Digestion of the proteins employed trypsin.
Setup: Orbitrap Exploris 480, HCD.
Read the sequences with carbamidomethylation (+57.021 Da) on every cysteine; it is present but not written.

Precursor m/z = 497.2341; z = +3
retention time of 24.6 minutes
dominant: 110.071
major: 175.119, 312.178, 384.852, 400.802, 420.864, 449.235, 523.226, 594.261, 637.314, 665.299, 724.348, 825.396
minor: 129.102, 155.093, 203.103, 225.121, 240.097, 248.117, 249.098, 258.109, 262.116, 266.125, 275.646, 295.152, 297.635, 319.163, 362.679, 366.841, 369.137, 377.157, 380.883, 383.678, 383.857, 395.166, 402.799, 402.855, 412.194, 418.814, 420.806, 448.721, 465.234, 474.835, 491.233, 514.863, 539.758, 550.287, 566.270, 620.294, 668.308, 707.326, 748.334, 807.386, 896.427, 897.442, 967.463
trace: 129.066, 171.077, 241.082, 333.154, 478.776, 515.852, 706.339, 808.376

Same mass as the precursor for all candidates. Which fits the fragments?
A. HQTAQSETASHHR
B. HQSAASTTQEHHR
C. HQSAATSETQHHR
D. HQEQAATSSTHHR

Chosen: D (HQEQAATSSTHHR). Tally of matched b and y ions: 6 for A, 8 for B, 7 for C and 23 for D.

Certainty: high
Peak annotations: 110.071 is imm. H, 175.119 is y1, 225.121 is y3^2, 240.097 is QE-18 internal, 248.117 is b2-18, 249.098 is b2-17, 258.109 is QE internal, 262.116 is b4^2, 266.125 is b2, 275.646 is y4^2, 295.152 is y2-17, 297.635 is b5^2, 312.178 is y2, 319.163 is y5^2, 333.154 is b6^2, 362.679 is y6^2, 377.157 is b3-18, 383.678 is b7^2, 395.166 is b3, 448.721 is y8^2, 449.235 is y3, 491.233 is parent-18^3, 523.226 is b4, 539.758 is y10-17^2, 550.287 is y4, 566.270 is a5, 594.261 is b5, 620.294 is y5-17, 637.314 is y5, 665.299 is b6, 668.308 is y12-17^2, 706.339 is y6-18, 707.326 is y6-17, 724.348 is y6, 748.334 is b7-18, 807.386 is y7-18, 808.376 is y7-17, 825.396 is y7, 896.427 is y8, 967.463 is y9